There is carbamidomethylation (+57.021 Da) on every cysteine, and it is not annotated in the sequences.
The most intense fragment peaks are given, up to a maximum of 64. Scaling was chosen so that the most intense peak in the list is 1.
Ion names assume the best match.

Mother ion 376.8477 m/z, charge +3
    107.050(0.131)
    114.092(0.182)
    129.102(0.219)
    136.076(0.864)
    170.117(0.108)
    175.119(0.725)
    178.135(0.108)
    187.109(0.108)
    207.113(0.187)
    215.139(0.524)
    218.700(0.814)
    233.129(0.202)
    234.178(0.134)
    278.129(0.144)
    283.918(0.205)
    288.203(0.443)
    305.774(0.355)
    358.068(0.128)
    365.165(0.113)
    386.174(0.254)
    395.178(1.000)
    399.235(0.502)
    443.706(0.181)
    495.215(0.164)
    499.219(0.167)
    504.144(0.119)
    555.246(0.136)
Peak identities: y1 175.119 | y2 288.203 | y4 555.246 | y4²⁺ 278.129 | y6²⁺ 395.178 | y7²⁺ 443.706 | y3-NH3 399.235 | y6-H2O²⁺ 386.174 | y8-H2O²⁺ 499.219 | a2 215.139 | Imm-Y 136.076
Call: LEPYADQLR plus an aluminium ion in place of three protons (+23.958 Da), site not determined - 0.90
Source protein: Apolipoprotein A-IV (APOA4, P06727)

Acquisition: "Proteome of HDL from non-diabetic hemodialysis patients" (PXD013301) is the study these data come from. Sample organism: Homo sapiens. The sample: material: HDL from plasma; clinical group: healthy control (potential kidney donor). Protein cleavage by trypsin. The instrument used was Q Exactive.